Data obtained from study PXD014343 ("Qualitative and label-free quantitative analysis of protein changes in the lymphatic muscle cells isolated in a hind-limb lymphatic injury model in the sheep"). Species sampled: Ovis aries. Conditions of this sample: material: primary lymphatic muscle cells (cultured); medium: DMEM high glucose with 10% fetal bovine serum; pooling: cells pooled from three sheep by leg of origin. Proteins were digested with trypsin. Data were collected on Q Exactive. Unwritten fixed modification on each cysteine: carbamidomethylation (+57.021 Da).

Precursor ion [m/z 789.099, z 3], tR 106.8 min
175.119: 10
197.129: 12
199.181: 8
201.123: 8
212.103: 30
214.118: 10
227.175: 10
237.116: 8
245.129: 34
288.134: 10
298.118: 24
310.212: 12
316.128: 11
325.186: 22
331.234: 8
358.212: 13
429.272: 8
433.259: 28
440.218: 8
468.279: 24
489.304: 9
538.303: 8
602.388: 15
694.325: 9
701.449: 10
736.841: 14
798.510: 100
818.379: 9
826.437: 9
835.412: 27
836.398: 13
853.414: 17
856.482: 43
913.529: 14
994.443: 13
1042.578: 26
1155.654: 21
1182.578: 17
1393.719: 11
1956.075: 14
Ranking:
1) EWVNPNLPFLLEDPVLSAIAK: 99%
Elemental formula: C112H173N25O31
Share of listed intensity explained: 70%
Precursor neutral mass: 2364.275 Da
Residues whose order the peaks leave open: E1-W2, V3-L7, P8-L10, S17-A18, I19-K21
Labelled peaks: {"PV internal": 197.13, "LL-CO internal": 199.18, "y2-NH3": 201.12, "NP internal": 212.10, "VN internal": 214.12, "LL internal": 227.18, "PF internal": 245.13, "a2": 288.13, "b2-H2O": 298.12, "PVL internal": 310.21, "b2": 316.13, "PNL internal": 325.19, "y3": 331.23, "LPF internal": 358.21, "PVLSA internal": 468.28, "y5": 489.30, "y6": 602.39, "y7": 701.45, "y8": 798.51, "b7-H2O": 835.41, "b7-NH3": 836.40, "b7": 853.41, "y9": 913.53, "y10": 1042.58, "y11": 1155.65}